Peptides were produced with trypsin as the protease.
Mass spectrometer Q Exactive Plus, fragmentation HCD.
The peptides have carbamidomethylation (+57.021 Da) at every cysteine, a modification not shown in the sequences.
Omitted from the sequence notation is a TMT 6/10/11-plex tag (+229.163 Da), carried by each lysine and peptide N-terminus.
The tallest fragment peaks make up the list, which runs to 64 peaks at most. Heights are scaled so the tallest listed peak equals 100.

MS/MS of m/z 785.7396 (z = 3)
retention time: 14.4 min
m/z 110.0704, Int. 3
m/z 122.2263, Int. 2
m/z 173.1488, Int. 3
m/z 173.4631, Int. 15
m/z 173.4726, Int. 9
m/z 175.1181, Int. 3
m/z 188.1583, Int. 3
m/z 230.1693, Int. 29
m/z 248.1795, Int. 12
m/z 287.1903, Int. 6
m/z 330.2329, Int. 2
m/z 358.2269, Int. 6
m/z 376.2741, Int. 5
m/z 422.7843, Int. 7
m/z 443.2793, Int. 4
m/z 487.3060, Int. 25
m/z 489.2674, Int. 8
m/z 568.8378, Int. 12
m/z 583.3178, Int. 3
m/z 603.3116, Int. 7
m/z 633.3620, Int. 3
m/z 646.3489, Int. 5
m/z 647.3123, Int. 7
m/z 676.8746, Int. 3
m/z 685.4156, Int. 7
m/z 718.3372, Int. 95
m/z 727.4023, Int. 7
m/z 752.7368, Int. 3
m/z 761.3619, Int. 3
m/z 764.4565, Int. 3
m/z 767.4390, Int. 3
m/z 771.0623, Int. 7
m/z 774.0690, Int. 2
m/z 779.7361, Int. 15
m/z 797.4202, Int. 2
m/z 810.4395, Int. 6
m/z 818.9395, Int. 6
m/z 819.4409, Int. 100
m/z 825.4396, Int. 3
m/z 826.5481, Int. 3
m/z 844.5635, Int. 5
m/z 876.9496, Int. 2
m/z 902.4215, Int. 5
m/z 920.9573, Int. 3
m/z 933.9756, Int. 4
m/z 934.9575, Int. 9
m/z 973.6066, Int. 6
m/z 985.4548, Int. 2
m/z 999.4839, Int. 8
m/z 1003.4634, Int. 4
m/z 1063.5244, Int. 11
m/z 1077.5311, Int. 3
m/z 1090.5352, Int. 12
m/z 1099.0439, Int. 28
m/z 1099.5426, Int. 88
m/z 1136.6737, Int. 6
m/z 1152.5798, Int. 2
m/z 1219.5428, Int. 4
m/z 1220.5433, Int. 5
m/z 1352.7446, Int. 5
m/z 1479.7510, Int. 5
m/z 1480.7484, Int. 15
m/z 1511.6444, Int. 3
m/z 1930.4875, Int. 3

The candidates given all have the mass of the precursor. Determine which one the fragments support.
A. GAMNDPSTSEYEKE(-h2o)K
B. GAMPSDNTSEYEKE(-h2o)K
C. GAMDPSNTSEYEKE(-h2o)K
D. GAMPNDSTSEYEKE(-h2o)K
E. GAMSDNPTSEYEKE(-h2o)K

Answer: A

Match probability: 0.90
Matched peaks: 230.1693 whole tag, 287.1903 b1, 330.2329 a2, 358.2269 b2, 376.2741 y1, 422.7843 y3^2, 487.3060 y2, 489.2674 b3, 568.8378 y5^2, 603.3116 b4, 633.3620 y6^2, 676.8746 y7^2, 718.3372 b5, 727.4023 y8^2, 779.7361 precursor-18^3, 810.4395 y10-18^2, 819.4409 y10^2, 826.5481 y3-18, 844.5635 y3, 876.9496 y11^2, 902.4215 b7, 933.9756 y12^2, 934.9575 b13^2, 973.6066 y4, 985.4548 b8-18, 1003.4634 b8, 1136.6737 y5, 1219.5428 b10, 1220.5433 b10+i, 1352.7446 y7, 1511.6444 b12